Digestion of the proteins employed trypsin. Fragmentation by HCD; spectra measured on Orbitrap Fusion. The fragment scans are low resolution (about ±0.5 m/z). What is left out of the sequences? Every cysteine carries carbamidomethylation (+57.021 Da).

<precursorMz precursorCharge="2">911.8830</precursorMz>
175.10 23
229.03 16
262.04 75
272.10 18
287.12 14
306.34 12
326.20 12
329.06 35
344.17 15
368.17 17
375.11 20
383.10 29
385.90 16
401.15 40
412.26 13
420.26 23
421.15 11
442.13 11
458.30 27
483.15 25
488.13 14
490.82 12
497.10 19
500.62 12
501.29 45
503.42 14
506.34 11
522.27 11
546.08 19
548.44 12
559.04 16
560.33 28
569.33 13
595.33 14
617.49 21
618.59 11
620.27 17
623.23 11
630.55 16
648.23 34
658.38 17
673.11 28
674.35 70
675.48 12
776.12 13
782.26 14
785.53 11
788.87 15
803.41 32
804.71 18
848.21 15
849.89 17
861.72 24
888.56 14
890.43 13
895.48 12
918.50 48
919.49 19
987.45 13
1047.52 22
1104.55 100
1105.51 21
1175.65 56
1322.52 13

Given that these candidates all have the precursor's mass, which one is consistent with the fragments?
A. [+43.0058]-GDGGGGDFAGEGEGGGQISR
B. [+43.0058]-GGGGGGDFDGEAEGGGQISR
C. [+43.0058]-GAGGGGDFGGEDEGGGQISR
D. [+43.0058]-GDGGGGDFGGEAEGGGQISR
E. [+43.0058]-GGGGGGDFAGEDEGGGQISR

E ([+43.0058]-GGGGGGDFAGEDEGGGQISR).

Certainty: good, 85%
Peaks accounted for: y11 at 1104.55 | y2 at 262.04 | y7 at 674.35 | y12 at 1175.65 | y9 at 918.50 | b7 at 501.29 | b5 at 329.06 | b8 at 648.23 | y8 at 803.41 | y5 at 560.33 | b7-H2O at 483.15 | y1 at 175.10 | y10 at 1047.52 | y11 iso1 at 1105.51 | y6 at 617.49 | y3 at 375.11 | y9 iso1 at 919.49 | b4 at 272.10 | a8 at 620.27 | b6-H2O at 368.17 | y4 at 503.42 | y13 at 1322.52 | y7 iso1 at 675.48 | y6 iso1 at 618.59